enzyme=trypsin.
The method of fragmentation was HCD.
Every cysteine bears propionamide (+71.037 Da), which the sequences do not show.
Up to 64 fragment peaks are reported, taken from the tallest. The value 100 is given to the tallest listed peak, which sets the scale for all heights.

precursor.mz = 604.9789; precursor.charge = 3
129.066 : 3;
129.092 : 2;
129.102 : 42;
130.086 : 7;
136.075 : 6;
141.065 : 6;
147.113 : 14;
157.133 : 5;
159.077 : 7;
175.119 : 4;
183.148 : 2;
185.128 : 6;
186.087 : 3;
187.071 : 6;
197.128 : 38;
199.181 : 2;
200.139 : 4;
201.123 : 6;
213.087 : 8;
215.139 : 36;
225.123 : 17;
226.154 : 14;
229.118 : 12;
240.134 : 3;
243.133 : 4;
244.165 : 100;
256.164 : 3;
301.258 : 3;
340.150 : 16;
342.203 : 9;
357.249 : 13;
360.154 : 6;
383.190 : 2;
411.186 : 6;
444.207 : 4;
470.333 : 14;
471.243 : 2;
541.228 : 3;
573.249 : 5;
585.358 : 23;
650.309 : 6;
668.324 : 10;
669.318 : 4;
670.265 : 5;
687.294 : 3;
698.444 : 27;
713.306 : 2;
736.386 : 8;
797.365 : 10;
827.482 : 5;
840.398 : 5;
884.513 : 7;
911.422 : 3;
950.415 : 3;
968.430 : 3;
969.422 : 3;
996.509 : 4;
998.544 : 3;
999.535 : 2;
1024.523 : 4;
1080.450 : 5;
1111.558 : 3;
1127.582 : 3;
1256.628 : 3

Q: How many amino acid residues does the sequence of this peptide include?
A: It has 16 residues.

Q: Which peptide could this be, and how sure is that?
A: ELDAKEENGELDLLPK 99%

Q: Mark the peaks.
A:
- 129.102: y(1)-18
- 130.086: y(1)-17
- 147.113: y(1)
- 159.077: int(DA-28)
- 187.071: int(DA)
- 200.139: int(AK)
- 201.123: int(LD-28)
- 215.139: a(2)
- 225.123: b(2)-18
- 226.154: y(2)-18
- 229.118: int(LD)
- 243.133: b(2)
- 244.165: y(2)
- 340.150: b(3)-18
- 342.203: int(LDL)
- 357.249: y(3)
- 411.186: b(4)-18
- 444.207: int(DAKE)
- 470.333: y(4)
- 471.243: int(ELDL)
- 585.358: y(5)
- 668.324: b(6)-18
- 698.444: y(6)
- 797.365: b(7)-18
- 827.482: y(7)
- 884.513: y(8)
- 968.430: b(9)-18
- 969.422: b(9)-17
- 998.544: y(9)
- 1127.582: y(10)
- 1256.628: y(11)